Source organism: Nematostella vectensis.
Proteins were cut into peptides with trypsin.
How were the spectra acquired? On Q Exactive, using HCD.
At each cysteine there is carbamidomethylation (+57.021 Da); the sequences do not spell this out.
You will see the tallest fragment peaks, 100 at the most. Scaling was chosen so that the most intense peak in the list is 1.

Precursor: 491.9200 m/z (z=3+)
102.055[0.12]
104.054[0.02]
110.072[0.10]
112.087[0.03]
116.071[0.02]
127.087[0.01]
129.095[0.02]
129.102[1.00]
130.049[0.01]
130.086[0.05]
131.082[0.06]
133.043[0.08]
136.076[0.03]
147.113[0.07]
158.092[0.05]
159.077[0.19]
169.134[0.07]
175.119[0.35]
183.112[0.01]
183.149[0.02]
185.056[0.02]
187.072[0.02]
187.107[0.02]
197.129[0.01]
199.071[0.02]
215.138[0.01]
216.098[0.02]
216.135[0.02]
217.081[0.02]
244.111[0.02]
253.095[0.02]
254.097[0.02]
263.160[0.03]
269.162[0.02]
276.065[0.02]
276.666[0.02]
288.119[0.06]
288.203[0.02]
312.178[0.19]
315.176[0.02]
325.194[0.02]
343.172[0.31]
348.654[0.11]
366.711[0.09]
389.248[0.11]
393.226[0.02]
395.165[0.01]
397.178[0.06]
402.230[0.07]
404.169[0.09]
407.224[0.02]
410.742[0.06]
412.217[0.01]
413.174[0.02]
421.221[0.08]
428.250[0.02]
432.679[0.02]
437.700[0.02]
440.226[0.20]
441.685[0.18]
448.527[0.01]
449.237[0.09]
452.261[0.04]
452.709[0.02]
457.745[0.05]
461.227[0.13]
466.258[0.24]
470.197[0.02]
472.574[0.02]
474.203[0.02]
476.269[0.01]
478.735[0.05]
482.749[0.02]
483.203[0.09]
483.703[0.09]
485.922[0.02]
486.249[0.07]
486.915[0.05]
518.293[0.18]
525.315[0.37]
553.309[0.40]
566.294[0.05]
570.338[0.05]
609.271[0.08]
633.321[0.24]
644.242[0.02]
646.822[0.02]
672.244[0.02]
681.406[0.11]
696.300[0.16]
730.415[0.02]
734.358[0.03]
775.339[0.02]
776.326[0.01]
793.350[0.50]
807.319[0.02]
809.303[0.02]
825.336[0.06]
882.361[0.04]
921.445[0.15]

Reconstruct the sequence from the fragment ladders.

From precursor m/z 491.9200 and charge 3+, the neutral mass comes to 1472.738 Da.

Stepping through the y ions from the C-terminus, beginning from water plus a proton (19.018):
y1 175.119: +156.101 = R
y2 288.203: +113.084 = L/I
y3 389.248: +101.045 = T
y4 518.293: +129.045 = E
y5 633.321: +115.028 = D
y6 793.350: +160.029 = C(+57.02)
y7 921.445: +128.095 = K
Mass difference, last y ion to MH+: 552.30 = a stretch that the mass alone does not identify

b series | from N-terminus | start H+ (1.007):
b? 343.172: +342.165 = perhaps R + W (order unknown)
b? 440.226: +97.054 = P
b? 553.309: +113.083 = L/I
b? 681.406: +128.097 = K

What the steps support is [342.165 Da]PLKCDETLR; they leave the rest open. L = Leu or Ile.

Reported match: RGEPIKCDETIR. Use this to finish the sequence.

RGE weighs 342.165, for the gap of 342.165.
Calculated mass 1472.741 Da; observed 1472.738 Da.

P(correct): 0.99
Assigned peaks:
- imm(E), 102.055
- imm(R-NH3), 112.087
- imm(C(cam)), 133.043
- y1-NH3, 158.092
- y1, 175.119
- y2, 288.203
- a3, 315.176
- b3, 343.172
- y3, 389.248
- y6++, 397.178
- b7-H2O++, 412.217
- b7++, 421.221
- b4, 440.226
- y7-NH3++, 452.709
- y7++, 461.227
- b8++, 478.735
- precursor-H2O+++, 485.922
- precursor-NH3+++, 486.249
- y4, 518.293
- a5, 525.315
- b5, 553.309
- y9++, 566.294
- y5, 633.321
- b6, 681.406
- y6-H2O, 775.339
- y6-NH3, 776.326
- y6, 793.350
- y7, 921.445